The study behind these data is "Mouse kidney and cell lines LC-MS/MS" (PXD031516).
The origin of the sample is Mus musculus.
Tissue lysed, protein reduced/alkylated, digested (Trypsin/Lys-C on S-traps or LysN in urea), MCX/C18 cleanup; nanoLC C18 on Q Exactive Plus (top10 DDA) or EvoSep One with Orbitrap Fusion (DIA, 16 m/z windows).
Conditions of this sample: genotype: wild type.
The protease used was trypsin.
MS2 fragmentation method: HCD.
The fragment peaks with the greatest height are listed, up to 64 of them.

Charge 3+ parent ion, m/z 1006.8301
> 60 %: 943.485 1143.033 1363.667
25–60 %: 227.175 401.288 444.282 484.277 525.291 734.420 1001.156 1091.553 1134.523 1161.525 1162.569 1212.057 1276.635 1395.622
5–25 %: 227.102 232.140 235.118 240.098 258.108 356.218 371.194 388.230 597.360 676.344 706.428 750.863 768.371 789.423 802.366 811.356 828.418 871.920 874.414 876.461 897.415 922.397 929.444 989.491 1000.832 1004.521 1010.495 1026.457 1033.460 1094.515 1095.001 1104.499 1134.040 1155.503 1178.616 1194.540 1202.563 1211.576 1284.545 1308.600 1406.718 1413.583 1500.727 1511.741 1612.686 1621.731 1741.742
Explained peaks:
227.175	b2
235.118	internal-HP
240.098	internal-EQ-H2O
258.108	internal-EQ
356.218	b3
371.194	internal-IEQ
401.288	y3
484.277	b4
597.360	b5
676.344	y5
706.428	a6
734.420	b6
750.863	y13^2+
789.423	y6
828.418	b14^2+
871.920	b15^2+
876.461	y7
1000.832	precursor-H2O^3+
1001.156	precursor-NH3^3+
1004.521	y8
1091.553	y9
1094.515	y19^2+
1134.040	y20-H2O^2+
1134.523	y20-NH3^2+
1143.033	y20^2+
1202.563	y21-H2O^2+
1211.576	y21^2+
1363.667	y12
1500.727	y13
Top candidate: LIEQIHPSKDDNQHSNASQSLC[Carbamidomethyl]DIIR
Certainty: 99%
Molecular formula: C125H204N40O45S
Calculated mass: 3017.4625 Da
Mass error: +2.0 ppm
Backbone bonds with an ion: 15 of 25
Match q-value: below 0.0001
From protein: Serine/threonine-protein phosphatase 6 regulatory subunit 1 (Ppp6r1, Q7TSI3)
Position in protein: 195-220
Organism: Mus musculus
Observed mass: 3017.468 Da
Order not shown by the fragments: S8-Q13, N16-A17, C22-D23, I24-R26